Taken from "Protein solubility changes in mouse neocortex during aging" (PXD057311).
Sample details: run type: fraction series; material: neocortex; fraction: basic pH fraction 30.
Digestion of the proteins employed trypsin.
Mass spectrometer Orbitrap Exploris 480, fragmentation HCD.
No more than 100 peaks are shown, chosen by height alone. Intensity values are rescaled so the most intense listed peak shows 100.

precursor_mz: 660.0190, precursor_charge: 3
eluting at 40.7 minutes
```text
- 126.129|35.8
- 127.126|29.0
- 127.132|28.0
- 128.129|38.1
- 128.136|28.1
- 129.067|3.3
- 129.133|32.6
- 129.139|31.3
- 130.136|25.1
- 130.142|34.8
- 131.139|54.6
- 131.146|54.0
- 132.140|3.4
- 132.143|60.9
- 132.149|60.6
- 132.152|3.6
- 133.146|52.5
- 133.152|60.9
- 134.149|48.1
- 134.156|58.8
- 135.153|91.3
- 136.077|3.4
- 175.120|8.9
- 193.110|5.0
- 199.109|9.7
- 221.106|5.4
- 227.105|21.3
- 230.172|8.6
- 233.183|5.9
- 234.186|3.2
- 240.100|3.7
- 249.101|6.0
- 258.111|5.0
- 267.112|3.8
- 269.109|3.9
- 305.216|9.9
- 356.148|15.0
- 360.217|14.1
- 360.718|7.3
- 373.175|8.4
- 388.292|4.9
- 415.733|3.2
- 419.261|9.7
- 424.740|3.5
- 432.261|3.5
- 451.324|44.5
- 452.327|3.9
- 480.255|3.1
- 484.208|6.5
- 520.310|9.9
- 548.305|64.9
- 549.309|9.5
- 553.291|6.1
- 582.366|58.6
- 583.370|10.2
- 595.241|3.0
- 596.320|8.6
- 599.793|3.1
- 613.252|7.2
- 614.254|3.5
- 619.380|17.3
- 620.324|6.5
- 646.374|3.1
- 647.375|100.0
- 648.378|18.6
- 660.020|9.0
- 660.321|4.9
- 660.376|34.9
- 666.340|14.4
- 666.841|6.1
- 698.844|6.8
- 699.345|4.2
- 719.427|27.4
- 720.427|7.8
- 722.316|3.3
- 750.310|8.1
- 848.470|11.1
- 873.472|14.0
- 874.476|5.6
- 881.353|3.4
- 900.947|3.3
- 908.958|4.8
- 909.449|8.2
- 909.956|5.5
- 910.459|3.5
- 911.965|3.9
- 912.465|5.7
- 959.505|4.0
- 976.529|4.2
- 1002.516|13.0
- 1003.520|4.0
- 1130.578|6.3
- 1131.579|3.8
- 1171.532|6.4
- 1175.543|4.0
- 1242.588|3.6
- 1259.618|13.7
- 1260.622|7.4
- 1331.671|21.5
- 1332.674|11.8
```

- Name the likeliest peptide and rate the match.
  (tmtpro)-NEVPEEQEHMK(tmtpro) (99%)

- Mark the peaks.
  451.32	y1
582.37	y2
719.43	y3
360.22	y3(2+)
848.47	y4
424.74	y4(2+)
976.53	y5
553.29	y6(2+)
1331.67	y8
666.34	y8(2+)
419.26	b1
548.31	b2
647.38	b3
873.47	b5
1002.52	b6
1130.58	b7
1259.62	b8
698.84	b9(2+)
415.73	y4-18(2+)
959.51	y5-17
480.26	y5-17(2+)
1242.59	b8-17
520.31	a2
619.38	a3
660.02	precursor(3+)
199.11	PE-28 internal
227.11	PE internal
240.10	EQ-18 internal
249.10	EH-18 internal
258.11	EQ internal
267.11	EH internal
269.11	HM internal
356.15	PEE internal
484.21	PEEQ internal
613.25	PEEQE internal
750.31	PEEQEH internal
305.22	intact tag
126.13	reporter ion
127.13	reporter ion
127.13	reporter ion
128.13	reporter ion
128.14	reporter ion
129.13	reporter ion
129.14	reporter ion
130.14	reporter ion
130.14	reporter ion
131.14	reporter ion
131.15	reporter ion
132.14	reporter ion
132.14	reporter ion
132.15	reporter ion
132.15	reporter ion
133.15	reporter ion
133.15	reporter ion
134.15	reporter ion
134.16	reporter ion
135.15	reporter ion
360.72	y3(2+) iso1
452.33	y1 iso1
549.31	b2 iso1
583.37	y2 iso1
614.25	PEEQE internal iso1
648.38	b3 iso1
666.84	y8(2+) iso1
699.35	b9(2+) iso1
720.43	y3 iso1
874.48	b5 iso1
1003.52	b6 iso1
1131.58	b7 iso1
1260.62	b8 iso1
1332.67	y8 iso1

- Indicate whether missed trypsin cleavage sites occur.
  There are none.